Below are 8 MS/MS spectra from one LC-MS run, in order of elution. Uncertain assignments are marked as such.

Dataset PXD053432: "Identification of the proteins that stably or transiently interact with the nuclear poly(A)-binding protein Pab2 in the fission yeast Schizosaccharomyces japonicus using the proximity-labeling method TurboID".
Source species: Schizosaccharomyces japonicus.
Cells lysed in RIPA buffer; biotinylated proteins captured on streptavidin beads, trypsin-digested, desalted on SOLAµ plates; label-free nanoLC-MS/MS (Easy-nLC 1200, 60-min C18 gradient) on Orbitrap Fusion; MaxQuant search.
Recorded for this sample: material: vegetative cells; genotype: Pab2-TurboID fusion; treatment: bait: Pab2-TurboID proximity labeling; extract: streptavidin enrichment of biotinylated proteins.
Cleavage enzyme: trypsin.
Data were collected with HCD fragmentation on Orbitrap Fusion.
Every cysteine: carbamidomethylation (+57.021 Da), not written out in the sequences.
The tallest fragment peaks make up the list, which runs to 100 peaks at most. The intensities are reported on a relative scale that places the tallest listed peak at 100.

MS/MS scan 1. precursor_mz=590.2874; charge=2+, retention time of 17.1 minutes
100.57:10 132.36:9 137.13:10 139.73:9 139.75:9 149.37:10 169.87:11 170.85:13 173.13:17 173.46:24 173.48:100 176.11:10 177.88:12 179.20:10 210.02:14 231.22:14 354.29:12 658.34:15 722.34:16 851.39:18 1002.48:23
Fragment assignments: y(6)+ at 722.34, y(7)+ at 851.39, y(9)-CH4SO+ at 1002.48, a(2)+ at 173.13
ID: ISQEAM(+15.99)IDTR
Confidence: possible, 60%
Other contenders: another sequence or form (possible, 40%)
Measured neutral mass: 1178.560 Da

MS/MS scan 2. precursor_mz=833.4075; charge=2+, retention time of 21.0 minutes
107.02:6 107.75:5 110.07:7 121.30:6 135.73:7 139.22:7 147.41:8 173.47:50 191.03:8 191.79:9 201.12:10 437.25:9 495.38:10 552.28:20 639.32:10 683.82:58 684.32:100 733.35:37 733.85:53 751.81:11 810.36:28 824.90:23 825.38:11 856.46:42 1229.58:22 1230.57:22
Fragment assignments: y(8)+ at 856.46, y(12)++ at 683.82, y(13)++ at 733.35, b(2)+ at 201.12, b(4)+ at 437.25, b(5)+ at 552.28, b(7)+ at 810.36, parent-NH3++ at 824.90, immonium H at 110.07, y(13)++ 13C at 733.85
ID: TVVHDEEPANLNEAK
Confidence: probable, 90%
Other contenders: none
Cleavages seen: 5 of 14; Measured neutral mass: 1664.800 Da

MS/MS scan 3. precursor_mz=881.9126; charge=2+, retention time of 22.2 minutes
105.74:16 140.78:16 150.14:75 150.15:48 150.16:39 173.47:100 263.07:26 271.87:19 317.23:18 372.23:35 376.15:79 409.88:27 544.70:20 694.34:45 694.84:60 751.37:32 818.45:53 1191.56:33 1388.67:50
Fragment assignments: y(11)+ at 1191.56, y(13)++ at 694.34, b(2)+ at 263.07, b(3)+ at 376.15, y(13)++ 13C at 694.84
ID: M(+15.99)DIPVSEEEAKENAGK
Confidence: possible, 60%
Other contenders: another sequence or form (possible, 40%)
Measured neutral mass: 1761.811 Da

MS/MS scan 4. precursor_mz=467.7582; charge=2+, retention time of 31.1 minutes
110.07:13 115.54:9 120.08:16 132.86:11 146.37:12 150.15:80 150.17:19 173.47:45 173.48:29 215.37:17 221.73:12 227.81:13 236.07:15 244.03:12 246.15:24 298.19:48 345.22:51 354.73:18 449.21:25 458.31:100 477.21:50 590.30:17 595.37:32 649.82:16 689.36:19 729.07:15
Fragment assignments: y(2)+ at 246.15, y(3)+ at 345.22, y(4)+ at 458.31, y(5)+ at 595.37, y(5)++ at 298.19, y(6)++ at 354.73, b(4)+ at 477.21, b(5)+ at 590.30, b(6)+ at 689.36, immonium H at 110.07
ID: (-17.03)-QDIHLVAR
Confidence: confident, 99%
Other contenders: none
Cleavages seen: 5 of 7; Measured neutral mass: 933.502 Da

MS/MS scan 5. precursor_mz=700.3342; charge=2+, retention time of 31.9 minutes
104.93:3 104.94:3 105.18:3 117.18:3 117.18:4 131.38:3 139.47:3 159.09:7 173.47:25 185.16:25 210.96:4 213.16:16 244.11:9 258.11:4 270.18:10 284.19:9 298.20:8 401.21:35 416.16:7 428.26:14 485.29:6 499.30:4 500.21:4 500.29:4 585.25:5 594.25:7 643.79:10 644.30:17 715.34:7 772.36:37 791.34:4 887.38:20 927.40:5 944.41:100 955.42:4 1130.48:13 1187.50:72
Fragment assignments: y(3)+ at 401.21, y(5)+ at 644.30, y(6)+ at 715.34, y(7)+ at 772.36, y(8)+ at 887.38, y(9)+ at 944.41, y(10)+ at 1130.48, y(11)+ at 1187.50, y(11)++ at 594.25, y(12)++ at 643.79, b(2)+ at 213.16, b(3)+ at 270.18, y(11)-H2O++ at 585.25, a(2)+ at 185.16, internal GW at 244.11, internal GWGD at 416.16, immonium W at 159.09
ID: IVGWGDGAQDPER
Confidence: confident, 99%
Other contenders: none
Cleavages seen: 9 of 12; Measured neutral mass: 1398.654 Da

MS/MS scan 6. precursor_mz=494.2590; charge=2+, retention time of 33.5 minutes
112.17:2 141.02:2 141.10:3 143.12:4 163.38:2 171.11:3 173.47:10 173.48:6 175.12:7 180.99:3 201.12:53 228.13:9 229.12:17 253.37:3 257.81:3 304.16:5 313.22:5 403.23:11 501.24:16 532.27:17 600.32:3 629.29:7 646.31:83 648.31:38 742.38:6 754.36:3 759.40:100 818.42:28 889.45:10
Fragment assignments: y(1)+ at 175.12, y(2)+ at 304.16, y(3)+ at 403.23, y(4)+ at 532.27, y(5)+ at 646.31, y(6)+ at 759.40, b(2)+ at 229.12, y(5)-NH3+ at 629.29, y(6)-NH3+ at 742.38, a(2)+ at 201.12, internal IN at 228.13
ID: DIINEVER
Confidence: confident, 99%
Other contenders: none
Cleavages seen: 6 of 7; Measured neutral mass: 986.503 Da

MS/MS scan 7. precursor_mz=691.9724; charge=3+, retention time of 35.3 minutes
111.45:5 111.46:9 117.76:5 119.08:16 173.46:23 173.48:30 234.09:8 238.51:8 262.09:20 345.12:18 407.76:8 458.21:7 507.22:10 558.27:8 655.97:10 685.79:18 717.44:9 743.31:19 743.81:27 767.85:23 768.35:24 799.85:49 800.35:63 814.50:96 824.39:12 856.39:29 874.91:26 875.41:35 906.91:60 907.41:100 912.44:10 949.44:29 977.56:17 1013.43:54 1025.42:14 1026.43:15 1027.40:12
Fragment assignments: y(9)+ at 1013.43, y(9)++ at 507.22, y(12)++ at 685.79, y(13)++ at 743.31, y(14)++ at 799.85, y(15)++ at 856.39, y(16)++ at 906.91, b(2)+ at 262.09, y(9)-CH4SO+ at 949.44, y(14)-CH4SO++ at 767.85, y(15)-CH4SO++ at 824.39, b(3)-H2O+ at 345.12, b(4)-H2O+ at 458.21, a(2)+ at 234.09, y(13)++ 13C at 743.81, y(14)-CH4SO++ 13C at 768.35, y(14)++ 13C at 800.35, y(16)++ 13C at 907.41
ID: TCTILDYGHPDGYTSM(+15.99)AR
Confidence: probable, 90%
Other contenders: none
Cleavages seen: 6 of 17; Measured neutral mass: 2072.895 Da

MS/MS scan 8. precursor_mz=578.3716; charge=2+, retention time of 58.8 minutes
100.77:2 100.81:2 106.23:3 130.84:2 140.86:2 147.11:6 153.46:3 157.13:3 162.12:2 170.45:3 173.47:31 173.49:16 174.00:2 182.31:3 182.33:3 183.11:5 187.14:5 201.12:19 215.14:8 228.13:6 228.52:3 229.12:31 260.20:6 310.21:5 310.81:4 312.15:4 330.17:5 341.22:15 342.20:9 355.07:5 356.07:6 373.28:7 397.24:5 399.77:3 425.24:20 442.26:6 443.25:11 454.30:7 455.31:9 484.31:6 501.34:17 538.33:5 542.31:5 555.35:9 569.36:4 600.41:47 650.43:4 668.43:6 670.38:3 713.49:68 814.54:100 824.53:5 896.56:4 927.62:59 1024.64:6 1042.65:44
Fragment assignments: y(1)+ at 147.11, y(2)+ at 260.20, y(3)+ at 373.28, y(4)+ at 501.34, y(5)+ at 600.41, y(6)+ at 713.49, y(7)+ at 814.54, y(8)+ at 927.62, y(9)+ at 1042.65, b(2)+ at 229.12, b(3)+ at 342.20, b(4)+ at 443.25, y(4)-NH3+ at 484.31, y(8)-H2O++ at 455.31, y(9)-H2O+ at 1024.64, b(4)-H2O+ at 425.24, b(5)-H2O+ at 538.33, a(2)+ at 201.12, parent-H2O++ at 569.36, internal LT-CO at 187.14, internal LT at 215.14, internal VQ at 228.13, internal DLT-H2O at 312.15, internal DLT at 330.17, internal LVQ at 341.22, internal TLVQ at 442.26, internal LVQI at 454.30
ID: LDLTLVQILK
Confidence: confident, 99%
Other contenders: none
Cleavages seen: 9 of 9; Measured neutral mass: 1154.729 Da